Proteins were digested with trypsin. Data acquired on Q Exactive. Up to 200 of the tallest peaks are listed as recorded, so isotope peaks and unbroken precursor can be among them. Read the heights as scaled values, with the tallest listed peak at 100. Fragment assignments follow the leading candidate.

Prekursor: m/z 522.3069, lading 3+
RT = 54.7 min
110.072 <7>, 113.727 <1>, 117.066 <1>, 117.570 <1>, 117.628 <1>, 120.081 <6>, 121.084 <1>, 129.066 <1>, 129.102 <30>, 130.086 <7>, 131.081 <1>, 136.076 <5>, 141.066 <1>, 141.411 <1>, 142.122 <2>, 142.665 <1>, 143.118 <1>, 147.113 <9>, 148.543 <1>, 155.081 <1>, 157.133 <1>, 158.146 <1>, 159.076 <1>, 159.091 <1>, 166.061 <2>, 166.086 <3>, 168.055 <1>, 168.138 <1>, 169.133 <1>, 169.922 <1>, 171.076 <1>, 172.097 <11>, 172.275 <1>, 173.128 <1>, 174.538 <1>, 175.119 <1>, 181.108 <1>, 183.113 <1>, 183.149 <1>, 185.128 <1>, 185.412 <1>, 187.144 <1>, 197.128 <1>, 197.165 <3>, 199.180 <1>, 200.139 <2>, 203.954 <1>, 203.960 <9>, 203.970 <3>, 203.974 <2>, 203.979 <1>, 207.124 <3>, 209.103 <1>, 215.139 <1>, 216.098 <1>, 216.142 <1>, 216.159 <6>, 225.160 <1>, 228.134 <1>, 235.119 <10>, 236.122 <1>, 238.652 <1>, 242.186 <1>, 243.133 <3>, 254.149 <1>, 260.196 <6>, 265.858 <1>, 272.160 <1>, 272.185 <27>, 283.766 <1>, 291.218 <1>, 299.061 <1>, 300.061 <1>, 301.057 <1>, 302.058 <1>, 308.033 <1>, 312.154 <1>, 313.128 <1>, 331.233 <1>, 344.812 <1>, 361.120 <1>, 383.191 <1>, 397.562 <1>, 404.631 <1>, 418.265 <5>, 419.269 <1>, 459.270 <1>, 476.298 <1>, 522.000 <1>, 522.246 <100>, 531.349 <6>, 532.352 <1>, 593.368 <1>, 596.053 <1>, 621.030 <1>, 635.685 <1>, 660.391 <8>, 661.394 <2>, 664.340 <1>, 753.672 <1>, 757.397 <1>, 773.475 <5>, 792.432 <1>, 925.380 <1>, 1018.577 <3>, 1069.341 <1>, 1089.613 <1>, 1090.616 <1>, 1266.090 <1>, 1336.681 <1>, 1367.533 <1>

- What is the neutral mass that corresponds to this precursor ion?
  Neutral mass = 3 × (m/z − 1.00728) = 1563.899 Da.

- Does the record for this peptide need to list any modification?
  Nope.

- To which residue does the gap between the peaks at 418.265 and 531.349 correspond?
  The gap comes to 113.084. The residue that fits is leucine or isoleucine (L/I), residue mass 113.084.

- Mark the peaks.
  - imm H, 110.072
- y1-H2O, 129.102
- y1-NH3, 130.086
- y1, 147.113
- int AGS, 216.098
- b2-NH3, 225.160
- b4++, 238.652
- b2, 242.186
- int LSA-H2O, 254.149
- y2, 260.196
- int LSA, 272.160
- y3, 331.233
- y4, 418.265
- y4 M+1, 419.269
- b4-NH3, 459.270
- b4, 476.298
- y5, 531.349
- y5 M+1, 532.352
- y6, 660.391
- y6 M+1, 661.394
- y7, 773.475
- b8, 792.432
- y10, 1018.577
- y11, 1089.613
- y11 M+1, 1090.616

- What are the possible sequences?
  {"KLPHAGSTLELSALK": 0.99}

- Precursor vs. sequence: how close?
  The theoretical value, m/z 522.3068, yields a relative error of +0.3 ppm.

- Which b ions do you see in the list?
  b2, b4 and b8.